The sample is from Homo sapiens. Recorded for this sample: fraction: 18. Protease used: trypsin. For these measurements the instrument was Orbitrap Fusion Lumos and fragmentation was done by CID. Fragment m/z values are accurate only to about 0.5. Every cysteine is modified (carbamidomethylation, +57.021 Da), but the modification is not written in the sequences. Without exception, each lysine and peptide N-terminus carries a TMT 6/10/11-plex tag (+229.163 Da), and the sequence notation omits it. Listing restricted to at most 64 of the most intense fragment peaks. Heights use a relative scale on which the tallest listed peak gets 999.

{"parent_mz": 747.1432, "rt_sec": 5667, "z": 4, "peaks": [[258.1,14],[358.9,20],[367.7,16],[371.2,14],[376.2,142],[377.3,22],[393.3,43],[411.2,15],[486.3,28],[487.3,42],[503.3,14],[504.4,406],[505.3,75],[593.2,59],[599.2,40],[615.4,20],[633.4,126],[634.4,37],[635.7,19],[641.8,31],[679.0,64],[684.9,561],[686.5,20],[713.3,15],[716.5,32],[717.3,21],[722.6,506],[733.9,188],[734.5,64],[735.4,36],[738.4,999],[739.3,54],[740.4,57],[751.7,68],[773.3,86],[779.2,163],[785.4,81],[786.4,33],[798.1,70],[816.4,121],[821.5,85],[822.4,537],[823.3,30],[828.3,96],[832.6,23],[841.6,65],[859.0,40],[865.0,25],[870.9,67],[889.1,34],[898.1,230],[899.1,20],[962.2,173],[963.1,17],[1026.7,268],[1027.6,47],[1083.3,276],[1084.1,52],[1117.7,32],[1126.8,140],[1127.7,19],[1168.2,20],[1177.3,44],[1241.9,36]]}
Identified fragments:
y1: 376.2
y2: 504.4
y3: 633.4
y4: 734.5
y5: 821.5
b10(2+): 798.1
b11(2+): 841.6
b12(2+): 898.1
b13(2+): 962.2
b14(2+): 1026.7
b15(2+): 1083.3
b16(2+): 1126.8
y2-H2O: 486.3
y2-NH3: 487.3
y4-H2O: 716.5
b16-H2O(2+): 1117.7
y2 13C: 505.3
y4 13C: 735.4
Sequence: FLGSDEEDKDSLQELSTEQK, confident, 99%
Formula: C120[13C]12H212N27[15N]3O47
Cleavages seen: 10 of 19
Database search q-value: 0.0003
Protein: Nuclear pore complex protein Nup88 (NUP88, Q99567)
Location: 427-446
Order taken from the database: F1-D10